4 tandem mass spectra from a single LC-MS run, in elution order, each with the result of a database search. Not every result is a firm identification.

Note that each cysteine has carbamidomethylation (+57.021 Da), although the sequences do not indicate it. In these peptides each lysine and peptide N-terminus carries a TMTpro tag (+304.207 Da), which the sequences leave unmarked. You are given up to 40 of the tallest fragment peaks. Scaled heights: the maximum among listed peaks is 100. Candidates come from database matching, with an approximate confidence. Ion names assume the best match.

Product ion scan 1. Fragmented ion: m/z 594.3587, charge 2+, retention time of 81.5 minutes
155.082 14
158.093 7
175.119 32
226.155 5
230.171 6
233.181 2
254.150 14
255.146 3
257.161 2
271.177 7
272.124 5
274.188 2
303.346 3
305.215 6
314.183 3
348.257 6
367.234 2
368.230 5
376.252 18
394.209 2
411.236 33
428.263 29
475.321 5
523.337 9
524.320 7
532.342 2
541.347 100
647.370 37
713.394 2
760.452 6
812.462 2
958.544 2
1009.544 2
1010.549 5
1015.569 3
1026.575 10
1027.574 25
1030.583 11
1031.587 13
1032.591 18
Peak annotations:
541.35  y5
647.37  b4
175.12  y1
376.25  b1
158.09  y1-NH3
524.32  y5-NH3
271.18  y5^2
348.26  a1
305.22  intact tag
475.32  b2
272.12  internal VGD
812.46  y8
532.34  b3
367.23  internal GIPV
274.19  y2
257.16  y2-NH3
713.39  y7
Leading candidate: AVGDGIPVR
Match probability: 35%
Lower-ranked matches: AVDGIGPVR - 10%

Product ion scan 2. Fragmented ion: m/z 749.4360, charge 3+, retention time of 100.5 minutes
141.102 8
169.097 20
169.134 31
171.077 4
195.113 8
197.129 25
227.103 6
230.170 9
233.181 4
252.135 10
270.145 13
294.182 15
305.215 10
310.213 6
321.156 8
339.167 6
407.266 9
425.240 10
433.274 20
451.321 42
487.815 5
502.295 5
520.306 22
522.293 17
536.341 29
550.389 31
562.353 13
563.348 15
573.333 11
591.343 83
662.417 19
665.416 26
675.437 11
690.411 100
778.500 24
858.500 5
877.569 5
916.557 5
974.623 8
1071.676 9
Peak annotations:
451.32  y1
562.35  b3
675.44  b4
305.22  intact tag
502.30  y6-H2O^2
Leading candidate: GTVIVQPEPVLNEDK
Match probability: 60%
Lower-ranked matches: TLVGGNHQSGIRGDVK - 10%
Another sequence also explains some of the peaks.

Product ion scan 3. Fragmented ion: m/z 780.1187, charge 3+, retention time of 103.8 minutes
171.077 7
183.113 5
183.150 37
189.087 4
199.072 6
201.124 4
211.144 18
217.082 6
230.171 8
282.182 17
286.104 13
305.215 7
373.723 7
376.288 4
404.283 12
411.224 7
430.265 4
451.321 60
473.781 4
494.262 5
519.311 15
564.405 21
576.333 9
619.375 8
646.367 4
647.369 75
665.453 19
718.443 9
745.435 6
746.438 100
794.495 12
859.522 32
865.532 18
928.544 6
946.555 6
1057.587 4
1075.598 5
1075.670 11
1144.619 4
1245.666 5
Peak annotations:
746.44  b5
647.37  b4
451.32  y1
183.15  internal PI-CO
859.52  b6
564.41  y2
665.45  y3
865.53  y5
211.14  internal PI
282.18  internal PIA
519.31  b2
794.50  y4
404.28  b1
1075.67  y7
576.33  b3
718.44  a5
619.38  a4
305.22  intact tag
171.08  internal ST-H2O
411.22  internal PIAE
217.08  internal SE
928.54  b7-H2O
946.56  b7
199.07  internal SE-H2O
1075.60  b8
183.11  internal IS-H2O
1245.67  b10-H2O
1144.62  b9-H2O
189.09  internal ST
201.12  internal IS
1057.59  b8-H2O
376.29  a1
Leading candidate: VDGAVISESTPIAETIK
Match probability: 99%
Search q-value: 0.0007

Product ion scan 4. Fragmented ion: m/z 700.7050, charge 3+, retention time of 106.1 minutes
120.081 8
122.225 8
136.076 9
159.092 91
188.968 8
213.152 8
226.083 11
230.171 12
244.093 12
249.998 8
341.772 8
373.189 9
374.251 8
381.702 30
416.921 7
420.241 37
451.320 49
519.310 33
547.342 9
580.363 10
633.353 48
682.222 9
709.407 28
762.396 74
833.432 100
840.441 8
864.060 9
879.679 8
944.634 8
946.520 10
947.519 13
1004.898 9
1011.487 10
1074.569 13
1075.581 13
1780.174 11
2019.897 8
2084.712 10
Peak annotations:
833.43  b5
159.09  W immonium
762.40  b4
451.32  y1
633.35  b3
420.24  b1
519.31  b2
709.41  y3
1075.58  b7 M+1
1074.57  b7
244.09  internal NE
226.08  internal NE-H2O
580.36  y2
946.52  b6
840.44  y4
Leading candidate: DVNEAIQWMEEK
Match probability: 99%
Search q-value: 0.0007

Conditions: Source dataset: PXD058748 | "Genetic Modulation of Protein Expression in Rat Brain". Biological source: Rattus norvegicus. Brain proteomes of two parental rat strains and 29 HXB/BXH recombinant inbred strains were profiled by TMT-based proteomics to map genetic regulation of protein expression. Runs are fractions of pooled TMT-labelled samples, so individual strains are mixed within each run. Conditions of this sample: material: whole brain. The peptides result from digestion with trypsin. The spectra come from Orbitrap Fusion, and fragmentation was by HCD.